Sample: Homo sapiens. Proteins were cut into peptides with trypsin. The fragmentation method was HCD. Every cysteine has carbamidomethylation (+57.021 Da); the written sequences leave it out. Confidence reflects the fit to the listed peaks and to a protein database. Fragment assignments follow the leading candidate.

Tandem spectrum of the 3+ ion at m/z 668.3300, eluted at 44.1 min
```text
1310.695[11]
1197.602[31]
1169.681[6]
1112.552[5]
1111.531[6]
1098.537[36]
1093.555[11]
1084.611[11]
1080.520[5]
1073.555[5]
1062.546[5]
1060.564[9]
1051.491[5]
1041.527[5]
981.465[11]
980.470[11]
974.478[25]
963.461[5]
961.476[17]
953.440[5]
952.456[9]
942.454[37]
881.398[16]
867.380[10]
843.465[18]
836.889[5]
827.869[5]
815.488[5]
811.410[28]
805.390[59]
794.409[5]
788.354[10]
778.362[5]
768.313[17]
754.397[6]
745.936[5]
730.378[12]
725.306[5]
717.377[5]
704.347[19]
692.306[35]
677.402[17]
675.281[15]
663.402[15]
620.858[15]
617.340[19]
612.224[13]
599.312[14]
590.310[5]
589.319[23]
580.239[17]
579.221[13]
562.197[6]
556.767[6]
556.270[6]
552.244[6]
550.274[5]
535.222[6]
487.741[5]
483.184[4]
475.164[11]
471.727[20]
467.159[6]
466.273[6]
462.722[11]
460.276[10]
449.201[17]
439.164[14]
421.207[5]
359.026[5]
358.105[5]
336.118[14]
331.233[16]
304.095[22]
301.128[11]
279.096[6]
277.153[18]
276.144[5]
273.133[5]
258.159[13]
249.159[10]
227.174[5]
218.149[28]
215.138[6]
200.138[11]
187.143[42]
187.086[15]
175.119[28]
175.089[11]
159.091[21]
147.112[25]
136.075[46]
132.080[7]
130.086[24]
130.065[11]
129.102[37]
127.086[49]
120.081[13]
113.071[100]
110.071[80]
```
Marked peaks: 147.11: y1, 218.15: y2, 331.23: y3, 460.28: y4, 589.32: y5, 704.35: y6, 805.39: y7, 942.45: y8, 471.73: y8 2+, 1041.53: y9, 1098.54: y10, 1197.60: y11, 599.31: y11 2+, 1310.70: y12, 836.89: b15 2+, 129.10: y1-H2O, 130.09: y1-NH3, 200.14: y2-H2O, 462.72: y8-H2O 2+, 1080.52: y10-H2O, 590.31: y11-H2O 2+, 562.20: b5-H2O, 675.28: b6-H2O, 788.35: b7-H2O, 827.87: b15-H2O 2+, 304.10: internal MGD, 336.12: internal GDY, 449.20: internal GDYL, 467.16: internal MGDY, 475.16: internal TDEE, 483.18: internal HTDE, 110.07: imm. H, 136.08: imm. Y
Putative peptide: [Acetyl]-AMGDYLIVGVHTDEEIAK (prob. 99%)
Monoisotopic mass: 2001.9717 Da
Mass error: -1.8 ppm
Matched intensity: 43%
Bond coverage: 12 of 17
From protein: Ethanolamine-phosphate cytidylyltransferase (PCYT2, Q99447)
Taxon: Homo sapiens
Observed mass: 2001.968 Da